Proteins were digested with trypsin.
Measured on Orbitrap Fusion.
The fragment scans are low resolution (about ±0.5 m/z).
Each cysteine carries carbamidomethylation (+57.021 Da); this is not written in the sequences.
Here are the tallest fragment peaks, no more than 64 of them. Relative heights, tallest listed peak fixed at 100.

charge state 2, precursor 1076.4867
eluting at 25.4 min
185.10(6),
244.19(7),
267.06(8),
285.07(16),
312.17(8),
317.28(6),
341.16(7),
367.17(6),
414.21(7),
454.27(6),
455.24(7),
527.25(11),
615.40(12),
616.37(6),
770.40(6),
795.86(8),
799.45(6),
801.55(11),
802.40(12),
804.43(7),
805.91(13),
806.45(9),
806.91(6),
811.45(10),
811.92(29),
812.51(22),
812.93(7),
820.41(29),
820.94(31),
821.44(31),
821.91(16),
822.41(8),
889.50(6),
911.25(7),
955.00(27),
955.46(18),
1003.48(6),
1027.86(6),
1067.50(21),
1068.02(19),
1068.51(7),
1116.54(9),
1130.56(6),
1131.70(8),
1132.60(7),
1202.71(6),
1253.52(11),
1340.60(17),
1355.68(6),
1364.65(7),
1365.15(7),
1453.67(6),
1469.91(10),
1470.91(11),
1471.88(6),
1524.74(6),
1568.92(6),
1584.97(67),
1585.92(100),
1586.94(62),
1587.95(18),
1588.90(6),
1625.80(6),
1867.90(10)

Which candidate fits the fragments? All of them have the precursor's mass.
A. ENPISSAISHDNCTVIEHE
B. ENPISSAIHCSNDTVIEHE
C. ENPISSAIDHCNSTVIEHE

Answer: A

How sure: confident, 99%
Peak annotations: 955.00 y(17) 2+; 812.51 b(8); 1067.50 prec-H2O 2+; 1340.60 y(11); 285.07 y(2); 527.25 y(4); 1253.52 y(10); 1867.90 b(17); 806.45 y(14) 2+; 1116.54 y(9); 267.06 y(2)-H2O; 244.19 b(2); 414.21 y(3); 341.16 b(3); 1453.67 y(12); 1625.80 b(15); 1524.74 y(13); 454.27 b(4)